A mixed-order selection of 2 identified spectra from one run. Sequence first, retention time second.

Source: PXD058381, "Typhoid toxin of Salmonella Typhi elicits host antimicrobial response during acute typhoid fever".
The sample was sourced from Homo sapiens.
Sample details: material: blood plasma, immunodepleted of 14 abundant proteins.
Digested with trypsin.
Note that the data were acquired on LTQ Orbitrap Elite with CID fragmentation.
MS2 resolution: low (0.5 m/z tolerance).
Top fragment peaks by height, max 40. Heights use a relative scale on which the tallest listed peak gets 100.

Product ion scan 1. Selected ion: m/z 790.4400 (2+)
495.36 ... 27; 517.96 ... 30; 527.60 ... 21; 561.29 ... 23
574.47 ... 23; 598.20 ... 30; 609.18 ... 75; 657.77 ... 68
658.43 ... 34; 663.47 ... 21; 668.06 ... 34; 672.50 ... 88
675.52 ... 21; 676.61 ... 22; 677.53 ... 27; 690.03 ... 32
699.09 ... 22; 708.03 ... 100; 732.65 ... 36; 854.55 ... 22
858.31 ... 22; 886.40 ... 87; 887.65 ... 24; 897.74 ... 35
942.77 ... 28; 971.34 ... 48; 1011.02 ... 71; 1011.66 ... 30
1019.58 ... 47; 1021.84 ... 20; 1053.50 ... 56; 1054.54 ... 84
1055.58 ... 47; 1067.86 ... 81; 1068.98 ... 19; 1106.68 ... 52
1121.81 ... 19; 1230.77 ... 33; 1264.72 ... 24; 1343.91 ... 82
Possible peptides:
- NVIFSPLSISTALAF	99%
Annotation: b5 = 561.29, y6 = 609.18, b6 = 658.43, b8 = 858.31, y10 = 1019.58, y11 = 1106.68, b12 = 1230.77, b13 = 1343.91
Elution time: 119.1 minutes

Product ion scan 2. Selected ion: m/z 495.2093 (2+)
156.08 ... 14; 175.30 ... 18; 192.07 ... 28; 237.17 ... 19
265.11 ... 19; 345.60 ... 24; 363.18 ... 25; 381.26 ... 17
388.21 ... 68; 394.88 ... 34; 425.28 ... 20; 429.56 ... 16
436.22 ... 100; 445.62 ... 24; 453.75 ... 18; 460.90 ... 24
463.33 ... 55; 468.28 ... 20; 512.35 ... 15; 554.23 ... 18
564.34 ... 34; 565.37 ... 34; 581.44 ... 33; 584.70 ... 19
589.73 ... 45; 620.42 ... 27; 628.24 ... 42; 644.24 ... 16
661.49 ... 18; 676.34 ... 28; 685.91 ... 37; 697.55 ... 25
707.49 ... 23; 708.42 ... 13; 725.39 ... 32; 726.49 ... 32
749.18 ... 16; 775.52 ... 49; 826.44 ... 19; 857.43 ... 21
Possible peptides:
- YTC[Carbamidomethyl]EGGFR	99%
Annotation: y1 = 175.30, a2 = 237.17, b2 = 265.11, y6++ = 363.18, b3 = 425.28, y4 = 436.22, b4 = 554.23, y5 = 565.37, y6 = 725.39, y7 = 826.44
Elution time: 39.3 minutes